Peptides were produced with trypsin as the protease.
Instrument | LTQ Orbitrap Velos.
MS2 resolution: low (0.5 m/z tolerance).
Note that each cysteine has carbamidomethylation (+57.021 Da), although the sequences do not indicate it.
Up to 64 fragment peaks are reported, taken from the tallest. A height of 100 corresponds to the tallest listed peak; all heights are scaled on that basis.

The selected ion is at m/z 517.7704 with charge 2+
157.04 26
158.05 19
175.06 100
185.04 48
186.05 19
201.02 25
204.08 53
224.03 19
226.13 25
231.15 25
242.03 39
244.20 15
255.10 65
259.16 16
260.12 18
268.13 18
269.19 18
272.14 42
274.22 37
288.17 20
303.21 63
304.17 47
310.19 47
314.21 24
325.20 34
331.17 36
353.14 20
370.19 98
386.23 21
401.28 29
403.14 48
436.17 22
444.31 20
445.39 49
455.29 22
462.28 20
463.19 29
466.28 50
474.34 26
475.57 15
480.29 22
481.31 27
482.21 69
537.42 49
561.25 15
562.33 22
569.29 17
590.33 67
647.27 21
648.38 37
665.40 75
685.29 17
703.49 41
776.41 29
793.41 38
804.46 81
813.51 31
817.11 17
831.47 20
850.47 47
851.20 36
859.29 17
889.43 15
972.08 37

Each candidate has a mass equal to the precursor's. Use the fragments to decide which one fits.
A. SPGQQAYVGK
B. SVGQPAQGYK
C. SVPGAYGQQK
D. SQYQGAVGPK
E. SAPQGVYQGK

(A)

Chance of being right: 99%
Matched peaks:
157.04: a_2
185.04: b_2
204.08: y_2
224.03: b_3-H2O
242.03: b_3
269.19: y_5(2+)
303.21: y_3
353.14: b_4-NH3
370.19: b_4
466.28: y_4
474.34: y_9(2+)
480.29: b_5-H2O
481.31: b_5-NH3
537.42: y_5
569.29: b_6
665.40: y_6
776.41: y_7-NH3
793.41: y_7
831.47: b_8
850.47: y_8